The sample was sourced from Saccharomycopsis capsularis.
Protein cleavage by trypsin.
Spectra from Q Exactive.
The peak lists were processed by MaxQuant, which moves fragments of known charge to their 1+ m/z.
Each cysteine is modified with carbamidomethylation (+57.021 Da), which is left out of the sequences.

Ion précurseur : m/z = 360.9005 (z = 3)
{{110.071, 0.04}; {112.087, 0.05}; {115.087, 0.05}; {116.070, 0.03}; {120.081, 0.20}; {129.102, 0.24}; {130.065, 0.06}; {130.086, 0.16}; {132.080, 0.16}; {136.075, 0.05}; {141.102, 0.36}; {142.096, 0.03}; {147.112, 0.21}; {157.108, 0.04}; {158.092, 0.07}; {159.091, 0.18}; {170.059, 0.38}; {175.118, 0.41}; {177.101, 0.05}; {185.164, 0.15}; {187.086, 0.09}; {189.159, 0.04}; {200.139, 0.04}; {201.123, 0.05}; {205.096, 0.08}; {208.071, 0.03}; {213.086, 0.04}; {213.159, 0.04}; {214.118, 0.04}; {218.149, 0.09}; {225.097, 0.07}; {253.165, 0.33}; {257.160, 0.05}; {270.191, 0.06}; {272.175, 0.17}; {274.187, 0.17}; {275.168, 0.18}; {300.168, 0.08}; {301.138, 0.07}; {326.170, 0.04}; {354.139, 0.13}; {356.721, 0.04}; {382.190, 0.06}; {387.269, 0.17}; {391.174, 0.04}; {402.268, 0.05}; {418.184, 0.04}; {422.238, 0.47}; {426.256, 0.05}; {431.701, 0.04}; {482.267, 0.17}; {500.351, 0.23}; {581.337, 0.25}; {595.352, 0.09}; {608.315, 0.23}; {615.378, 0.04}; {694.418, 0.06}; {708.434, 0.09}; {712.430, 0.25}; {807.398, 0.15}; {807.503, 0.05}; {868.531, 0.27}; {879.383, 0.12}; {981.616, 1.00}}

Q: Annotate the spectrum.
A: y1 +R at 175.12 | y2 +V at 274.19 | y3 +L at 387.27 | y4 +L at 500.35 | y5 +D at 615.38 | y6 +P at 712.43 | y6++ at 356.72 | y7 +R at 868.53 | y8 +L at 981.62 | b2 +VL at 213.16 | b5 +RPD at 581.34 | b6 +L at 694.42 | b7 +L at 807.50 | y1-H2O at 157.11 | y1-NH3 at 158.09 | y2-NH3 at 257.16 | y7-NH3++ at 426.26 | a2 at 185.16 | internal PDL at 326.17 | internal LRPD at 482.27 | imm R-NH3 at 112.09

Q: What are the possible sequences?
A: VLRPDLLVR
Probability: 99%